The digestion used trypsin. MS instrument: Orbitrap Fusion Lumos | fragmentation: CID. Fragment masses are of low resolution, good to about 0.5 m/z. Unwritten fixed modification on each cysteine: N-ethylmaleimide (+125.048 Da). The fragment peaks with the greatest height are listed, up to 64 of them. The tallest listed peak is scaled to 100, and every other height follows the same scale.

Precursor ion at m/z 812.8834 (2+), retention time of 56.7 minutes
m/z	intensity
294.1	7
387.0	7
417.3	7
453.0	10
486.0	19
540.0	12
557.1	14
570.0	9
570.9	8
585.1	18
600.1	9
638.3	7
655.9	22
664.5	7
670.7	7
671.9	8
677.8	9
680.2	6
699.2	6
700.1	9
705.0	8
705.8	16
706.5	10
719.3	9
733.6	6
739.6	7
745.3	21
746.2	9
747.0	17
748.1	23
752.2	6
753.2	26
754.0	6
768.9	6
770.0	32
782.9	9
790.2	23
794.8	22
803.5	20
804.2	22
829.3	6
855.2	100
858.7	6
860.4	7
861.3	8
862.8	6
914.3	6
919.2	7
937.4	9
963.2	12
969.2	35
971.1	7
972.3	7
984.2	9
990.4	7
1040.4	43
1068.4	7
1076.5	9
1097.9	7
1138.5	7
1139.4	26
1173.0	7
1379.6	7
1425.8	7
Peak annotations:
ion	m/z
y3 +YDR	453.0
y4 +F	600.1
y7 +PSA	855.2
y8 +N	969.2
y9 +A	1040.4
y10 +V	1139.4
b4	387.0
b5 +V	486.0
b6 +V	585.1
b8 +AN	770.0
b7-H2O	638.3
b8-H2O	752.2
b8-NH3	753.2
a6	557.1
b8-NH3 iso1	754.0
Candidates:
- ADAEVVANPSAFYDR (99%)
Elemental formula: C71H105N19O25
Calculated monoisotopic mass: 1623.7529 Da
Error: -0.4 ppm
Share of listed intensity explained: 42%
Bonds covered: 7 of 14
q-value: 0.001
Measured neutral mass: 1623.752 Da
Residues whose order the peaks leave open: A1-E4, P9-A11, Y13-R15